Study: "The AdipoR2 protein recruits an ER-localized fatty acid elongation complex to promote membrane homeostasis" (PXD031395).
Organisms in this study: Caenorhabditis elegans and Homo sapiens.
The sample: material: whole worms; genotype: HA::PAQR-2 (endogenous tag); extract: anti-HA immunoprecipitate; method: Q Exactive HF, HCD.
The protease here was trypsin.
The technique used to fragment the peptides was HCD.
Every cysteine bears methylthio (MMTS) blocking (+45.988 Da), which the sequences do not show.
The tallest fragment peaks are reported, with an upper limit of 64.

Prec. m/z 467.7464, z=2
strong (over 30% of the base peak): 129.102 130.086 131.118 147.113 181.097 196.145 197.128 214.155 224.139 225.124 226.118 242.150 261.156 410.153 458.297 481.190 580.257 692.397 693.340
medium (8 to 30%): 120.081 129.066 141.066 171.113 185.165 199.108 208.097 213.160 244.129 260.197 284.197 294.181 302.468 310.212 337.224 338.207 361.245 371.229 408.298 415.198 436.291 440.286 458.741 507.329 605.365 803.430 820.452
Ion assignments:
147.113  y1+
261.156  y2+
410.153  y3+
481.190  y4+
580.257  y5+
693.340  y6+
242.150  b2+
129.102  y1-H2O+
130.086  y1-NH3+
244.129  y2-NH3+
224.139  b2-H2O+
225.124  b2-NH3+
337.224  b3-H2O+
338.207  b3-NH3+
436.291  b4-H2O+
507.329  b5-H2O+
214.155  a2+
458.741  precursor-H2O++
171.113  VA internal
185.165  IV-CO internal
213.160  IV internal
284.197  IVA internal
Rank 1: QLIVACNK
ID confidence: 0.99
PTMs: only the fixed ones; Formula: C39H71N11O11S2; Calculated monoisotopic mass: 933.4776 Da; Error: +0.7 ppm; Intensity explained: 53%; Cleavages seen: 6 of 7; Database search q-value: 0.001; From protein: Elongation factor 1-alpha (eef-1A.1, P53013); Residues: 147-154